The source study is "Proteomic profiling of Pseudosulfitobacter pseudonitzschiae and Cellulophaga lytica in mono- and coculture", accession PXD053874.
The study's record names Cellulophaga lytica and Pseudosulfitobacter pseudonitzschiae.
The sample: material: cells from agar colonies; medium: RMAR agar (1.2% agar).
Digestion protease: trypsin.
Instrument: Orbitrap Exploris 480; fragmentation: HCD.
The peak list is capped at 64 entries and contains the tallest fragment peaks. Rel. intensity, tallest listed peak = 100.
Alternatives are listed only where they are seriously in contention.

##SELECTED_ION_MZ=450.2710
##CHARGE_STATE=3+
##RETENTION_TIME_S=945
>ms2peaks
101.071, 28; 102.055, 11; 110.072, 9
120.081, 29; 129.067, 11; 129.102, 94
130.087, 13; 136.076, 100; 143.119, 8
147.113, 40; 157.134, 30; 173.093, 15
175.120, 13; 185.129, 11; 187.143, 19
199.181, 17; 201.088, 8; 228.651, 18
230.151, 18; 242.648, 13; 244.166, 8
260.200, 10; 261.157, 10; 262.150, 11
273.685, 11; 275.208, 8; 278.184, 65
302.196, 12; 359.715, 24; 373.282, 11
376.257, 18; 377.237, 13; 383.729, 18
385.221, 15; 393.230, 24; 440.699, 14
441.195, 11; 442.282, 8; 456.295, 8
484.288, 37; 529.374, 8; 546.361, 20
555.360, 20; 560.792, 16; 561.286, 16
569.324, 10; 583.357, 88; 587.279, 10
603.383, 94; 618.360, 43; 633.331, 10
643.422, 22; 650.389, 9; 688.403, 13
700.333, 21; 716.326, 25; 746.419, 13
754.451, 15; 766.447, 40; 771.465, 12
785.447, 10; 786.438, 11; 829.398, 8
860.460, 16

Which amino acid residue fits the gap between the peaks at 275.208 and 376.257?
gap=101.049; residue=threonine (T); residue mass=101.048

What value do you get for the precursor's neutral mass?
Taking the proton mass 1.00728 off the m/z and then multiplying by 3 gives 1347.791 Da.

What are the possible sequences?
LDRVVYGGLTKK
Match confidence: 99%

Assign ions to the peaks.
129.102 is y1-H2O, 130.087 is y1-NH3, 136.076 is imm. Y, 147.113 is y1, 230.151 is int(TK), 242.648 is b4++, 273.685 is y5++, 275.208 is y2, 302.196 is y6++, 376.257 is y3, 383.729 is y7++, 385.221 is b3, 456.295 is a4, 484.288 is b4, 546.361 is y5, 555.360 is a5, 583.357 is b5, 603.383 is y6, 618.360 is y11++, 746.419 is b6, 766.447 is y7, 860.460 is b8

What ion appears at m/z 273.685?
m/z 273.685 is identified as y5++, representing the last 5 residues (GLTKK), charge 2+.